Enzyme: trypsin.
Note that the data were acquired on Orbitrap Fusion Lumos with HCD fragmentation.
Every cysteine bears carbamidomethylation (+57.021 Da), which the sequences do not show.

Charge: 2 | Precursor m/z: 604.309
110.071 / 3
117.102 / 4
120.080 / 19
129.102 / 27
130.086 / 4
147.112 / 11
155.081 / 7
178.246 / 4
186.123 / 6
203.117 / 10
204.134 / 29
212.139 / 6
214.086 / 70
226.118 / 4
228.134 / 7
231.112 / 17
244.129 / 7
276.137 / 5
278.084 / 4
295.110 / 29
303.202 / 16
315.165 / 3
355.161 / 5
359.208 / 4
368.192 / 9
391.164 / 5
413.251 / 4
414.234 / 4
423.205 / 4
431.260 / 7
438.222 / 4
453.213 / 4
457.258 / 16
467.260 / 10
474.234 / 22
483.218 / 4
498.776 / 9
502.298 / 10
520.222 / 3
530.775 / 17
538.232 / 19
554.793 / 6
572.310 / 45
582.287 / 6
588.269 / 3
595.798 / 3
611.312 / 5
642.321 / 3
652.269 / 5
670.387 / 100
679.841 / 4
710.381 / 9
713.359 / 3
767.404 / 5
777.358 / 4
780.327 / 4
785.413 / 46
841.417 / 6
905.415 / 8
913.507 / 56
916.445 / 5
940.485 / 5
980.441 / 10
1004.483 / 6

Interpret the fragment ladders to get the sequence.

The precursor ion (m/z 604.309, charge 2+) has a neutral mass of 1206.603 Da.

Here is the y series, read from the C-terminus and starting from water plus a proton (19.018):
y1 147.112: +128.094 = K
y2 204.134: +57.022 = G
y3 303.202: +99.068 = V
y4 431.260: +128.058 = Q
y5 502.298: +71.038 = A
y7 670.387: +168.089 = maybe A + P; order not shown
y8 785.413: +115.026 = D
y9 913.507: +128.094 = K
End of the y ladder to MH+: 294.10 = maybe F + M(+15.99), or M + Y; order not shown

Take a proton (1.007) as the start and read the b series from the N-terminus:
b2 295.110: +294.103 = maybe F + M(+15.99), or M + Y; order not shown
b3 423.205: +128.095 = K
b4 538.232: +115.027 = D
b 777.358: +239.126 = a gap that this step does not resolve
b 905.415: +128.057 = Q
b 1004.483: +99.068 = V
Going from the last b ion to the whole peptide (MH+ minus water): 185.12 = maybe G + K; order not shown

Partial sequence: [294.103 Da]KD[168.089 Da]AQVGK.

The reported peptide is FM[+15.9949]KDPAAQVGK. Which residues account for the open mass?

294.103 = FM[+15.9949] (calculated 294.104)
168.089 = PA (calculated 168.090)
Total: 1206.607 Da calculated, 1206.603 Da from the precursor.

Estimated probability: 99%
Peak annotations:
147.112,y1
204.134,y2
303.202,y3
431.260,y4
502.298,y5
670.387,y7
785.413,y8
913.507,y9
457.258,y9++
530.775,y10++
295.110,b2
423.205,b3
538.232,b4
777.358,b7
905.415,b8
453.213,b8++
1004.483,b9
129.102,y1-H2O
130.086,y1-NH3
186.123,y2-H2O
413.251,y4-H2O
414.234,y4-NH3
767.404,y8-H2O
498.776,y10-CH4SO++
231.112,b2-CH4SO
359.208,b3-CH4SO
474.234,b4-CH4SO
520.222,b4-H2O
642.321,b6-CH4SO
713.359,b7-CH4SO
841.417,b8-CH4SO
940.485,b9-CH4SO
572.310,precursor-CH4SO++
595.798,precursor-NH3++
244.129,int. KD
276.137,int. M[+15.9949]K
355.161,int. DPAA
368.192,int. PAAQ
391.164,int. M[+15.9949]KD
467.260,int. PAAQV
120.080,imm(F)
Probably co-isolated: VQSLQGSDM[+15.9949]AR, charge 2, m/z 604.29; its peaks: b2 228.134, b3 315.165, y6 652.269, y7 780.327, y9 980.441